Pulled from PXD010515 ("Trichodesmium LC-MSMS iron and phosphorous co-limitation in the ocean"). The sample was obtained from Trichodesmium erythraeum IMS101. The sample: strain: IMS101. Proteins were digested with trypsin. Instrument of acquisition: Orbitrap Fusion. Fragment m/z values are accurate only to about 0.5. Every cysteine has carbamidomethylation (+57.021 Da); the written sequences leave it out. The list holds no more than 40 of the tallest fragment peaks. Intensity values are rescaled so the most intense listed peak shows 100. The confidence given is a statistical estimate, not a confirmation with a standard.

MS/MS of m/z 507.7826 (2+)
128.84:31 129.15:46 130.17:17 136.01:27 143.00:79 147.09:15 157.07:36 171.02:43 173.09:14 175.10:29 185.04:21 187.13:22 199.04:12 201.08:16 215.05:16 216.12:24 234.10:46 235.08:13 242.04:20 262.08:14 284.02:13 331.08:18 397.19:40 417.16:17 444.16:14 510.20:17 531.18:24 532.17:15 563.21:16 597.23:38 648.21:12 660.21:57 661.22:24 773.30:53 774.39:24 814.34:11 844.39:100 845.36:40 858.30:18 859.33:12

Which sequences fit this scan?
GIALENLER, 99%

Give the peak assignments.
143.00	a2
157.07	y1-H2O
171.02	b2
175.10	y1
242.04	b3
417.16	y3
531.18	y4
660.21	y5
661.22	y5 isotope
773.30	y6
774.39	y6 isotope
844.39	y7
845.36	y7 isotope